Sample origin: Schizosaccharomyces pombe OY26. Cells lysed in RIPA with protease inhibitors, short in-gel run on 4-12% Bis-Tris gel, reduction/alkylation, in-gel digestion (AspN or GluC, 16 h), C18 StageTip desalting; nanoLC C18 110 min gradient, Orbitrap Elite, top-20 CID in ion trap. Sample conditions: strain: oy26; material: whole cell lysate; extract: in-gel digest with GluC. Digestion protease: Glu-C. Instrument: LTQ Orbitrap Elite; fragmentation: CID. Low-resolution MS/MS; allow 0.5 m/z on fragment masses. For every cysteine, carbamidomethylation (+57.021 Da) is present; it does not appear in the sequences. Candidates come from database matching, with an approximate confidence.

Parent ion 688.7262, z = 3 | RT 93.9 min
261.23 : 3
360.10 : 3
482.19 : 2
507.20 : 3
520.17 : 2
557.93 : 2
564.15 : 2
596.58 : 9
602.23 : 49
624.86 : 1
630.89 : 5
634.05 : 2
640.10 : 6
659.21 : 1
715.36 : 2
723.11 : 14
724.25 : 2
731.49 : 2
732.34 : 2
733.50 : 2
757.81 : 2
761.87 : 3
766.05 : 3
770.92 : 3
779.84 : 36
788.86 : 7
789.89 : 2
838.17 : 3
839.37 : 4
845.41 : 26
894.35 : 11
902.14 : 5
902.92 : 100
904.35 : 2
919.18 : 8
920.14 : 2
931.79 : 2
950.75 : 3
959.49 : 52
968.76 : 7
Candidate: KVLIAAHGNSLRALIMDLE (99%)
Mods: none | Calculated mass: 2063.1561 Da | Share of listed intensity explained: 82% | Cleavages seen: 9 of 18 | Measured neutral mass: 2063.157 Da
What each peak is:
261.23 : 3 y2
360.10 : 3 ?
482.19 : 2 ?
507.20 : 3 y4
520.17 : 2 ?
557.93 : 2 ?
564.15 : 2 ?
596.58 : 9 b6
602.23 : 49 b17(3+)
624.86 : 1 ?
630.89 : 5 b12(2+)
634.05 : 2 ?
640.10 : 6 ?
659.21 : 1 ?
715.36 : 2 ?
723.11 : 14 b14(2+)
724.25 : 2 ?
731.49 : 2 ?
732.34 : 2 ?
733.50 : 2 ?
757.81 : 2 ?
761.87 : 3 ?
766.05 : 3 ?
770.92 : 3 ?
779.84 : 36 b15(2+)
788.86 : 7 ?
789.89 : 2 ?
838.17 : 3 ?
839.37 : 4 ?
845.41 : 26 b16(2+)
894.35 : 11 b17-NH3(2+)
902.14 : 5 ?
902.92 : 100 b17(2+)
904.35 : 2 ?
919.18 : 8 y17(2+)
920.14 : 2 ?
931.79 : 2 ?
950.75 : 3 ?
959.49 : 52 b18(2+)
968.76 : 7 y18(2+)